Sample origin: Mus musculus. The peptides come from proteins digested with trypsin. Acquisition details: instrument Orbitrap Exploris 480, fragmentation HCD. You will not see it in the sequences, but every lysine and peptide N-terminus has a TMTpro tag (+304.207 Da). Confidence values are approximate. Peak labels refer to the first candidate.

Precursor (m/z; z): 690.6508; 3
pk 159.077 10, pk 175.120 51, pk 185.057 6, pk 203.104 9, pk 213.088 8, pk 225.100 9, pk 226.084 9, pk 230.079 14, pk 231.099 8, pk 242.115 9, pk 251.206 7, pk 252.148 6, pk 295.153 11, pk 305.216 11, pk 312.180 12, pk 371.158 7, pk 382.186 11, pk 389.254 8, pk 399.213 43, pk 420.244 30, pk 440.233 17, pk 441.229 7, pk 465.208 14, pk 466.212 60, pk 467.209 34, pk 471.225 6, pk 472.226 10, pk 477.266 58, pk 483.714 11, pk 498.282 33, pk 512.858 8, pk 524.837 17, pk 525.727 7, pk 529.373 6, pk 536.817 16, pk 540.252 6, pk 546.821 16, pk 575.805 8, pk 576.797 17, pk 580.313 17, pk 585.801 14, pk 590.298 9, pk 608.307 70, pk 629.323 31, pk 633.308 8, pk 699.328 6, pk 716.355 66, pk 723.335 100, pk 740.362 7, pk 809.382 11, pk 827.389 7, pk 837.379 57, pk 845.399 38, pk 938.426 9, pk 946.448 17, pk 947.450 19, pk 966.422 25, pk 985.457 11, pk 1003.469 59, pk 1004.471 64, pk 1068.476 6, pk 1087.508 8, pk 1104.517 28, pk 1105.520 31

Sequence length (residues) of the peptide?
16 residues long.

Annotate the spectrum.
y1 +R 175.120
y2 +H 312.180
y3 +S 399.213
y4 +V 498.282
y5 +M 629.323
y6 +S 716.355
y7 +E 845.399
y8 +T 946.448
y9 +G 1003.469
y10 +T 1104.517
b1 +D 420.244
b2 +G 477.266
b3 +M 608.307
b4 +D 723.335
b5 +N 837.379
b6 +E 966.422
y2-NH3 295.153
y3-NH3 382.186
y6-NH3 699.328
y7-H2O 827.389
y9-H2O 985.457
b3-H2O 590.298
a3 580.313
a5 809.382
a6 938.426
int TG 159.077
int ET-CO 203.104
int ET-H2O 213.088
int SH 225.100
int DN 230.079
int ET 231.099
whole tag 305.216
y8 iso1 947.450
y9 iso1 1004.471
y10 iso1 1105.520

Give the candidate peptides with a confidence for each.
DGMDNETGTESMVSHR - 99%

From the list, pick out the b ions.
b1, b2, b3, b4, b5 and b6.

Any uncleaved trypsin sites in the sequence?
Zero.

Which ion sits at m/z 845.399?
Peak at m/z 845.399, assigned y7: the last 7 residues (ESMVSHR), charge 1+.